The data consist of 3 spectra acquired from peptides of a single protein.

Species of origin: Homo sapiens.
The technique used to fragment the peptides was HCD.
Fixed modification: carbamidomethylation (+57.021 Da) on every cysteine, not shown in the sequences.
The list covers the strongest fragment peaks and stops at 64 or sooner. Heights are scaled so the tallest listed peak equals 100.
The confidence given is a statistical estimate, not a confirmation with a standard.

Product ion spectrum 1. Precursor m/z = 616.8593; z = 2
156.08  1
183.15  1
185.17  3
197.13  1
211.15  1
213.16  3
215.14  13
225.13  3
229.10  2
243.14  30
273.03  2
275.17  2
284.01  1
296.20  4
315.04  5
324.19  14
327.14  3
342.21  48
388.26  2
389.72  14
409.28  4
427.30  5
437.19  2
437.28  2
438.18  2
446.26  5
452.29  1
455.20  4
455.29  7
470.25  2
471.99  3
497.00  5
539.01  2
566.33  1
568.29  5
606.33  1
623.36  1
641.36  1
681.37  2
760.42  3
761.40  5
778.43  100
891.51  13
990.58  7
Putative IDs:
* ELVIPLIQNGH, confident, 99%
Assigned peaks:
156.08  1 y1
183.15  1 internal-IP-CO
185.17  3 internal-LV-CO
197.13  1 n/a
211.15  1 internal-IP
213.16  3 internal-LV
215.14  13 a2
225.13  3 b2-H2O
229.10  2 n/a
243.14  30 b2
273.03  2 n/a
275.17  2 n/a
284.01  1 n/a
296.20  4 n/a
315.04  5 n/a
324.19  14 b3-H2O
327.14  3 y3
342.21  48 b3
388.26  2 n/a
389.72  14 y7++
409.28  4 n/a
427.30  5 a4
437.19  2 y4-H2O
437.28  2 b4-H2O
438.18  2 y4-NH3
446.26  5 y8++
452.29  1 internal-PLIQ
455.20  4 y4
455.29  7 b4
470.25  2 n/a
471.99  3 n/a
497.00  5 n/a
539.01  2 n/a
566.33  1 internal-PLIQN
568.29  5 y5
606.33  1 n/a
623.36  1 internal-PLIQNG
641.36  1 n/a
681.37  2 y6
760.42  3 n/a
761.40  5 y7-NH3
778.43  100 y7
891.51  13 y8
990.58  7 y9

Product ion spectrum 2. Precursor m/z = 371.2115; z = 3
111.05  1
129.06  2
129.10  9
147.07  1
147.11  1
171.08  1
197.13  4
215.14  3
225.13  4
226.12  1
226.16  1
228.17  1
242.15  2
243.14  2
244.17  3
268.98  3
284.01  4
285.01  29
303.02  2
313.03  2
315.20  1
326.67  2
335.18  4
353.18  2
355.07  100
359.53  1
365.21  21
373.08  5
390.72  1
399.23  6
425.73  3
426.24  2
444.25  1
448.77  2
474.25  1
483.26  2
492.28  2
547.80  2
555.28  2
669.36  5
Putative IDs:
* QSVKPQEAPK, confident, 99%
Assigned peaks:
111.05  1 n/a
129.06  2 n/a
129.10  9 y1-H2O
147.07  1 n/a
147.11  1 y1
171.08  1 n/a
197.13  4 n/a
215.14  3 n/a
225.13  4 n/a
226.12  1 n/a
226.16  1 y2-H2O
228.17  1 n/a
242.15  2 n/a
243.14  2 n/a
244.17  3 y2
268.98  3 n/a
284.01  4 n/a
285.01  29 n/a
303.02  2 n/a
313.03  2 n/a
315.20  1 y3
326.67  2 y6-NH3++
335.18  4 y6++
353.18  2 n/a
355.07  100 n/a
359.53  1 n/a
365.21  21 precursor-H2O+++
373.08  5 n/a
390.72  1 y7-NH3++
399.23  6 y7++
425.73  3 b8-H2O++
426.24  2 b4-NH3
444.25  1 y4
448.77  2 y8++
474.25  1 b9-H2O++
483.26  2 b9++
492.28  2 y9++
547.80  2 n/a
555.28  2 y5-NH3
669.36  5 y6

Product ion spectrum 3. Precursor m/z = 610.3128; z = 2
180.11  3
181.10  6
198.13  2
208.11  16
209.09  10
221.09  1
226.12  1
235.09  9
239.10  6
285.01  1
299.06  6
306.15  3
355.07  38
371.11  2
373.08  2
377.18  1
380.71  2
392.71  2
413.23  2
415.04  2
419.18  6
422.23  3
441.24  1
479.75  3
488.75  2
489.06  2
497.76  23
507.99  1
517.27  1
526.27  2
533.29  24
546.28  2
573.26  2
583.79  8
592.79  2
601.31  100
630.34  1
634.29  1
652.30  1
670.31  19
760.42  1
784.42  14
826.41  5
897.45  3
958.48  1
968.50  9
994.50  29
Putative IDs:
* QPPARPPGPSTD, confident, 99%
Assigned peaks:
180.11  3 n/a
181.10  6 n/a
198.13  2 a2
208.11  16 b2-H2O
209.09  10 b2-NH3
221.09  1 n/a
226.12  1 b2
235.09  9 y2
239.10  6 n/a
285.01  1 n/a
299.06  6 n/a
306.15  3 b3-NH3
355.07  38 n/a
371.11  2 n/a
373.08  2 n/a
377.18  1 b4-NH3
380.71  2 n/a
392.71  2 b8-NH3++
413.23  2 n/a
415.04  2 n/a
419.18  6 y4
422.23  3 n/a
441.24  1 b9-NH3++
479.75  3 n/a
488.75  2 y10-H2O++
489.06  2 n/a
497.76  23 y10++
507.99  1 n/a
517.27  1 n/a
526.27  2 n/a
533.29  24 b5-NH3
546.28  2 y11++
573.26  2 y6
583.79  8 n/a
592.79  2 n/a
601.31  100 precursor-H2O++
630.34  1 b6-NH3
634.29  1 n/a
652.30  1 y7-H2O
670.31  19 y7
760.42  1 n/a
784.42  14 b8-NH3
826.41  5 y8
897.45  3 y9
958.48  1 n/a
968.50  9 b10-NH3
994.50  29 y10

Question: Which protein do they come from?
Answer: G-patch domain and KOW motifs-containing protein (GPKOW, Q92917).

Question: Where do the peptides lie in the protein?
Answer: QSVKPQEAPK (58-67), ELVIPLIQNGH (68-78), QPPARPPGPSTD (81-92).

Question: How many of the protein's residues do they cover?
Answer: 7% of the sequence (33 out of 476 residues).